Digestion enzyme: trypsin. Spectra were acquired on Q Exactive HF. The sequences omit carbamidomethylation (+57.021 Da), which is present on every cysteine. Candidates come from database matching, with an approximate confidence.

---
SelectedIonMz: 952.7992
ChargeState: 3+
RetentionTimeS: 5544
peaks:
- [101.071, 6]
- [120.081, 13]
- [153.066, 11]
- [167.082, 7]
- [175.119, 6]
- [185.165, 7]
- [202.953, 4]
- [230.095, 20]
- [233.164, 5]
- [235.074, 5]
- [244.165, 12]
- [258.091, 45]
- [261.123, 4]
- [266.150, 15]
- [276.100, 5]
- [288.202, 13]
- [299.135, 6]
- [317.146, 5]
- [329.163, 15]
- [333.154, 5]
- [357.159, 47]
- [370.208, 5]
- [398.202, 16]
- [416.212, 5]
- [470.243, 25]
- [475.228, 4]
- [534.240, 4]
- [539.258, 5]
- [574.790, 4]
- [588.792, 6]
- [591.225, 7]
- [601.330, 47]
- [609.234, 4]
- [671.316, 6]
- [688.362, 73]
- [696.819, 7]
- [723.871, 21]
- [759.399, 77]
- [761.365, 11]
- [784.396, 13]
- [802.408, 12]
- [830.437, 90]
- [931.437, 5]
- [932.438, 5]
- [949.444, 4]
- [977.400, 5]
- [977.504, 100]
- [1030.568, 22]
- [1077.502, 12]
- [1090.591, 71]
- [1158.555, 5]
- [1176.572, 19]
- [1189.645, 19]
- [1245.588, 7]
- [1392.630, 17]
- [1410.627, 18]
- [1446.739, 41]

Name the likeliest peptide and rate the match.
TAGSVCLLM[Oxidation]QVSM[Oxidation]PCVLFAASPSELR
Confidence: high
Other candidates: n/a

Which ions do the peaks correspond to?
imm. Q 101.07, imm. F 120.08, y1 175.12, PC-CO internal 230.10, SM[Oxidation] internal 235.07, PC internal 258.09, M[Oxidation]Q internal 276.10, y2 288.20, b4-H2O 299.14, b4 317.15, PCV internal 357.16, b5-H2O 398.20, b5 416.21, PCVL internal 470.24, CLLM[Oxidation] internal 534.24, y5 601.33, b7-H2O 671.32, y6 688.36, y13²⁺ 723.87, y7 759.40, b8-H2O 784.40, b8 802.41, y8 830.44, b9-H2O 931.44, b9-H2O+i 932.44, b9 949.44, y9 977.50, b10 1077.50, y10 1090.59, b11-H2O 1158.56, b11 1176.57, y11 1189.65, b12-H2O 1245.59, b13-H2O 1392.63, b13 1410.63, y13 1446.74

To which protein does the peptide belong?
RNA 3'-terminal phosphate cyclase (RtcA, Q9D7H3), residues 95 to 120.

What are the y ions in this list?
y1, y2, y5, y6, y7, y8, y9, y10, y11 and y13.

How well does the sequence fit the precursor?
The m/z should be 952.7969 in theory, so the error is +2.4 ppm.

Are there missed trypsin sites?
Count: 0.